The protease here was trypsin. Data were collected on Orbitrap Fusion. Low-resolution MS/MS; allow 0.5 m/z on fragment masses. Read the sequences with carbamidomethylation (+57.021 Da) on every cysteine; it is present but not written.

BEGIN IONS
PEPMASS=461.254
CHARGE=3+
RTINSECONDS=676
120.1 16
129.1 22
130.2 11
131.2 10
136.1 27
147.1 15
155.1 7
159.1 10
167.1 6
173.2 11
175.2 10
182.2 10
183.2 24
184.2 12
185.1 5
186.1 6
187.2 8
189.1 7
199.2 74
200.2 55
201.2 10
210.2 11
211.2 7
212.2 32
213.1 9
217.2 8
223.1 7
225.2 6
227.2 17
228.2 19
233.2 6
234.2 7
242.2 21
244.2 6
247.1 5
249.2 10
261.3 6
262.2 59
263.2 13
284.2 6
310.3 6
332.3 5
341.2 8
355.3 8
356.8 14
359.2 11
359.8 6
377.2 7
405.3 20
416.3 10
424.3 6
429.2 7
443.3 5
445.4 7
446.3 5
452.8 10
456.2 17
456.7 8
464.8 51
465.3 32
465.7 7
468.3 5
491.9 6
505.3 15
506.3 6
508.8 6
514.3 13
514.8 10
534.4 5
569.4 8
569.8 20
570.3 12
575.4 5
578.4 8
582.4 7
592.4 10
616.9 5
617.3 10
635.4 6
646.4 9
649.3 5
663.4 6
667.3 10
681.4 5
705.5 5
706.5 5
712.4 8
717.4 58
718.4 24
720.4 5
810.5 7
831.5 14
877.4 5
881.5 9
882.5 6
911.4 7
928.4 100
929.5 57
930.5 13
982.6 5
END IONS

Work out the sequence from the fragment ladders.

The 3+ precursor ion, m/z 461.254, has neutral mass 1380.740 Da.

y series, reading in from the C-terminus, initial value water plus a proton (19.018):
y1 175.2: +156.2 = R
y2 262.2: +87.0 = S
y3 377.2: +115.0 = D
y4 505.3: +128.1 = K/Q
y6 717.4: +212.1 = possibly D + P, or L/I + V
y7 831.5: +114.1 = N
y8 928.4: +96.9 = P
Between the last y ion and the whole peptide (MH+): 453.3 = a stretch that the mass alone does not identify

Reading from the N-terminal end, the b series starts at a proton (1.007):
b2 227.2: +226.2 = possibly E + P, or L/I + L/I
b3 355.3: +128.1 = K/Q
b 877.4: +522.1 = a stretch that the mass alone does not identify

From b 355.3, y 928.4 and the neutral mass: 99.1 = V

That gives (226.2 Da)(K/Q)VPN(212.1 Da)(K/Q)DSR; these steps do not settle the rest.

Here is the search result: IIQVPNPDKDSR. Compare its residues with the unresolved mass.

The gap of 226.2 is II, calculated 226.168.
The gap of 212.1 is PD, calculated 212.080.
Total: 1380.736 Da calculated, 1380.740 Da from the precursor.

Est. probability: 0.99
Fragment annotation:
m/z 175.2: y1+
m/z 262.2: y2+
m/z 377.2: y3+
m/z 505.3: y4+
m/z 717.4: y6+
m/z 831.5: y7+
m/z 416.3: y7++
m/z 928.4: y8+
m/z 464.8: y8++
m/z 514.3: y9++
m/z 578.4: y10++
m/z 227.2: b2+
m/z 355.3: b3+
m/z 877.4: b8+
m/z 569.4: y10-H2O++
m/z 534.4: b5-NH3+
m/z 199.2: a2+
m/z 359.2: y6++ or y3-H2O+
m/z 506.3: y4+ M+1
m/z 718.4: y6+ M+1
m/z 929.5: y8+ M+1